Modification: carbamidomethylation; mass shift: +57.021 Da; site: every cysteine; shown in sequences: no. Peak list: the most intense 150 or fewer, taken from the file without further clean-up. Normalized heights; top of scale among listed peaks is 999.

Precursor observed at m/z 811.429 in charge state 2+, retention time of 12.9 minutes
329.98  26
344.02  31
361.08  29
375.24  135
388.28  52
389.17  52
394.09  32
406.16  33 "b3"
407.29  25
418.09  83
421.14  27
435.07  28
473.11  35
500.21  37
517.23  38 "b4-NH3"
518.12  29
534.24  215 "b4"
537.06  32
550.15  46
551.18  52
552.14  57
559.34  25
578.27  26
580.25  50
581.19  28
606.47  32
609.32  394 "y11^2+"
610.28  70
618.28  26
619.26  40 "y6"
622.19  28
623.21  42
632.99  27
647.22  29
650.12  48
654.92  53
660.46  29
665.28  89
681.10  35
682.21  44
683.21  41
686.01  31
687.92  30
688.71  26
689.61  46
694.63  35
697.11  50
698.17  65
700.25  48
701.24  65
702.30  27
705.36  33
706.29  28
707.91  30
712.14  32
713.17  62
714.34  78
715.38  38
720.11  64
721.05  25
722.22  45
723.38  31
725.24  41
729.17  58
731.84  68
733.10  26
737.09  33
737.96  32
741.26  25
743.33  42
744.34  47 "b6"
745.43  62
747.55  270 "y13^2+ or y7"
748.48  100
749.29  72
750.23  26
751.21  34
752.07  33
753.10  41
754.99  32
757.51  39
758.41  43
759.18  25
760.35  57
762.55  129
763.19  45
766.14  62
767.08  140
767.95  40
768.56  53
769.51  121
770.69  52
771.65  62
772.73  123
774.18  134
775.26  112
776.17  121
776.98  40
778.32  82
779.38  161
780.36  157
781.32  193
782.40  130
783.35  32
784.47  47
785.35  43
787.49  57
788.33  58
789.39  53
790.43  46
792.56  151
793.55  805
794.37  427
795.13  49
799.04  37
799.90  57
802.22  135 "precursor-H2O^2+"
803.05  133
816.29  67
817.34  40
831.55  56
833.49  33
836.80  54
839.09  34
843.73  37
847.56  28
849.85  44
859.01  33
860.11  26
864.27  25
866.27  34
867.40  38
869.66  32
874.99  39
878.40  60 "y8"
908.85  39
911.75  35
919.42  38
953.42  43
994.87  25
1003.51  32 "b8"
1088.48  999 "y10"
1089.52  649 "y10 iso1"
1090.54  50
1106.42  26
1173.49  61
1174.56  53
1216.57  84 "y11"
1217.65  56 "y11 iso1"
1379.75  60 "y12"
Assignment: KNYKPIMQTTGNAR, very likely, 90%
Molecular formula: C69H116N22O21S; Monoisotopic mass: 1620.8406 Da; Share of listed intensity explained: 27%; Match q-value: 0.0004; Species: Mus musculus; Stretches of unproven order: K1-N2, P5-I6, M7-Q8, T9-R14

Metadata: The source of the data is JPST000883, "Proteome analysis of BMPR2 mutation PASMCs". The origin of the sample is Mus musculus. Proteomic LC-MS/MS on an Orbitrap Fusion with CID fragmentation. Recorded for this sample: material: pulmonary artery smooth muscle cells; genotype: BMPR2 mutant, PERK conditional knockout; treatment: hypoxia. Protein cleavage by trypsin. The mass spectrometer used for acquisition was Orbitrap Fusion ETD. Low-resolution MS/MS; allow 0.5 m/z on fragment masses.